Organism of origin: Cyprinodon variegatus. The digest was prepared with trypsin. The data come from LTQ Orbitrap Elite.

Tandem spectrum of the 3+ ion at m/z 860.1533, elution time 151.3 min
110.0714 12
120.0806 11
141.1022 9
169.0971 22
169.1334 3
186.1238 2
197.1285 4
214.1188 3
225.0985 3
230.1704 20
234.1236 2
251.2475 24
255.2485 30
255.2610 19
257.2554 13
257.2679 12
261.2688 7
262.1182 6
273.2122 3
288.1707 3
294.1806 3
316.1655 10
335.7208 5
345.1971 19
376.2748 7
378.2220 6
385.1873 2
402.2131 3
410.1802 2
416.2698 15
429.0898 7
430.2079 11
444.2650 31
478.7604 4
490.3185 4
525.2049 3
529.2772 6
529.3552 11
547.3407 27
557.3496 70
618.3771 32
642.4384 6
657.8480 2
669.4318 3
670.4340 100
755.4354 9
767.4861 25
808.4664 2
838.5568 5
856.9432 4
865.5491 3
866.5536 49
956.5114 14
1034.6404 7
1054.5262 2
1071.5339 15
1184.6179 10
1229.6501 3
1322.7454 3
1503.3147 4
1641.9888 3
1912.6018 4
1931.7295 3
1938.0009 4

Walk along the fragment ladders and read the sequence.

Precursor: m/z 860.1533; charge: 3+; neutral mass: 2577.438 Da.

y ions: C-terminus first, starting mass water plus a proton (19.018):
y1 376.2748: +357.2570 = K(+229.16)
y2 490.3185: +114.0437 = N
y3 547.3407: +57.0222 = G
y4 618.3771: +71.0364 = A
y5 755.4354: +137.0583 = H
y(n) 956.5114: +201.0760 = a gap that could be N + S
y(n) 1071.5339: +115.0225 = a mass that would fit D
y(n) 1184.6179: +113.0840 = L/I
Whole peptide (MH+) minus the last y ion: 1393.83 = residues not identified by this step

Reading from the N-terminal end, the b series starts at a proton (1.007):
b1 345.1971: +344.1898 = D with the terminal +229.16
b2 444.2650: +99.0679 = V
b3 557.3496: +113.0846 = L/I
b4 670.4340: +113.0844 = L/I
b5 767.4861: +97.0521 = P
b6 866.5536: +99.0675 = V
b8 1034.6404: +168.0868 = a gap that could be A + P

Across the two ladders, b 1034.6404 to the complement of y 1184.6179: 360.19 = residues not identified by this step

The steps fix [+229.1629]-DVLLPV{168.0868}{360.19}L{115.0225}{201.0760}HAGNK[+229.1629], where a mass stands for residues that they leave open. L stands for leucine or isoleucine, which have the same mass.

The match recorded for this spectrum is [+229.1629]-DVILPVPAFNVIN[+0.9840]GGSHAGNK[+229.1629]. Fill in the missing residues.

PA weighs 168.090, for the gap of 168.0868.
FNV weighs 360.180, for the gap of 360.19.
N[+0.9840] weighs 115.027, for the gap of 115.0225.
GGS weighs 201.075, for the gap of 201.0760.
Whole peptide: calculated 2577.432 Da, measured 2577.438.

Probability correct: 99%
Peak labels: 110.07 immonium H; 120.08 immonium F; 141.10 internal-PA-28; 169.10 internal-PA; 169.13 internal-PV-28; 186.12 internal-NV-28; 197.13 internal-PV; 214.12 internal-NV; 225.10 internal-SH; 230.17 whole tag; 234.12 internal-FN-28; 262.12 internal-FN; 294.18 internal-PVP; 316.17 internal-PAF; 345.20 b1; 376.27 y1; 378.22 y5^2; 416.27 a2; 430.21 internal-PAFN; 444.27 b2; 478.76 y8^2; 490.32 y2; 529.28 internal-PAFNV; 529.36 a3; 547.34 y3; 557.35 b3; 618.38 y4; 642.44 a4; 670.43 b4; 755.44 y5; 767.49 b5; 838.56 a6; 856.94 y15^2; 866.55 b6; 956.51 y8; 1034.64 b8; 1071.53 y9; 1184.62 y10